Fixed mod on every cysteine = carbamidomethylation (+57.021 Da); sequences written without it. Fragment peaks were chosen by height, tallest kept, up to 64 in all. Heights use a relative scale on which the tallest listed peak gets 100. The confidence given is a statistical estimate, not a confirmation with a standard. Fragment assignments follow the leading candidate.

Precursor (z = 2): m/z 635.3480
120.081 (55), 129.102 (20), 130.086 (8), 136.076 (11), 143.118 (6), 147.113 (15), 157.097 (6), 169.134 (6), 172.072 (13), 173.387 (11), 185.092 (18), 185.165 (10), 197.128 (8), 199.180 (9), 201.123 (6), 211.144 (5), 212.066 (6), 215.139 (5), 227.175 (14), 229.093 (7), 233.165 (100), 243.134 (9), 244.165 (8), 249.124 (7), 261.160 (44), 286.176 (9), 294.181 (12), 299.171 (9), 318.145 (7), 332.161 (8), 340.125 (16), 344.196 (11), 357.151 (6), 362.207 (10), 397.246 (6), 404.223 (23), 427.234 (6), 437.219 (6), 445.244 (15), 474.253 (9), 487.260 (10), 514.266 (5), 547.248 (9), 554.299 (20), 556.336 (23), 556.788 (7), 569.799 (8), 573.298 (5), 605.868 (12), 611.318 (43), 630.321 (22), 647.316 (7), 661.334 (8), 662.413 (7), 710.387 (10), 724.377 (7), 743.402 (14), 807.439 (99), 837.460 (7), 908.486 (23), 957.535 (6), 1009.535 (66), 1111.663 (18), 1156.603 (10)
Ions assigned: F immonium 120.081 | y1-H2O 129.102 | y1-NH3 130.086 | Y immonium 136.076 | y1 147.113 | internal VG 157.097 | internal PV-CO 169.134 | internal PV 197.128 | a2 233.165 | internal FT 249.124 | b2 261.160 | y2 294.181 | internal GPY 318.145 | b3-H2O 344.196 | b3 362.207 | y7++ 404.223 | b4-H2O 445.244 | internal PVGPY 514.266 | y4 554.299 | y10-H2O++ 569.799 | y5 611.318 | internal PVGPYF 661.334 | y6 710.387 | y7 807.439 | y8 908.486 | y9 1009.535 | y10 1156.603
Sequence: IFTTPVGPYFK (confidence 99%)
Elemental formula: C64H92N12O15
Precursor error: +0.7 ppm
Intensity explained: 65%
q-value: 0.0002

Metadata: Experimental condition: organism: human gut microbiota; material: fecal microbes (stool). The protease used was trypsin. Data were collected with HCD fragmentation on Orbitrap Fusion.